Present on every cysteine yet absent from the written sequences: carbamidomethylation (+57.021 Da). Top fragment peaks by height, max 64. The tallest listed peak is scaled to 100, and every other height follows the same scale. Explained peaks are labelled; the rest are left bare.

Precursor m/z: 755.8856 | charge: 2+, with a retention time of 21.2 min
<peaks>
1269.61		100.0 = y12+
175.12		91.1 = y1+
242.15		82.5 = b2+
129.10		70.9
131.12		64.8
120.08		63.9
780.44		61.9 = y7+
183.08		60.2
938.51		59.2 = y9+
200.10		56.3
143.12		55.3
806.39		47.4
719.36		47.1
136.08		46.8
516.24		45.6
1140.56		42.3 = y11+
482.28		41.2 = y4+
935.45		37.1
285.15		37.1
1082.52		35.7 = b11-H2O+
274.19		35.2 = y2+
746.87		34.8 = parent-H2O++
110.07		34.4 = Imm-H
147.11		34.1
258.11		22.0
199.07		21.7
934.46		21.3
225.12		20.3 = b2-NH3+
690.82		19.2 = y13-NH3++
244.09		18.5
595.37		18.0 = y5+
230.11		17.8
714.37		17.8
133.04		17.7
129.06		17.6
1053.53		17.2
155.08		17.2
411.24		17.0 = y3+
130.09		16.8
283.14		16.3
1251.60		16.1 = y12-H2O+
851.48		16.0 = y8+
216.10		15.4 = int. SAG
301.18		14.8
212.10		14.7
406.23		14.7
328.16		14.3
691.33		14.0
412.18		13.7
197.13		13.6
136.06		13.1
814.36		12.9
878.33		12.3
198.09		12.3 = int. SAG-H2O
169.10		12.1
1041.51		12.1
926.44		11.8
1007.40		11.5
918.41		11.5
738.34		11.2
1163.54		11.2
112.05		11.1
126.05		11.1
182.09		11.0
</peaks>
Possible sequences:
1) LQESDSAGQIAHVR	99%
Mods: none | Monoisotopic mass: 1509.7536 Da | Error: +2.0 ppm | Intensity explained: 40% | Backbone bonds with an ion: 10 of 13 | Organism: Phaeodactylum tricornutum | Measured neutral mass: 1509.757 Da | Stretches of unproven order: L1-Q2, S4-D5, G8-Q9

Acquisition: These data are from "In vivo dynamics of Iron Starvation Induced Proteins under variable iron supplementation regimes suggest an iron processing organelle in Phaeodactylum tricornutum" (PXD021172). The sample originates from Phaeodactylum tricornutum. The sample: material: cells. The peptides come from proteins digested with trypsin. The mass spectrometer used for acquisition was Q Exactive Plus.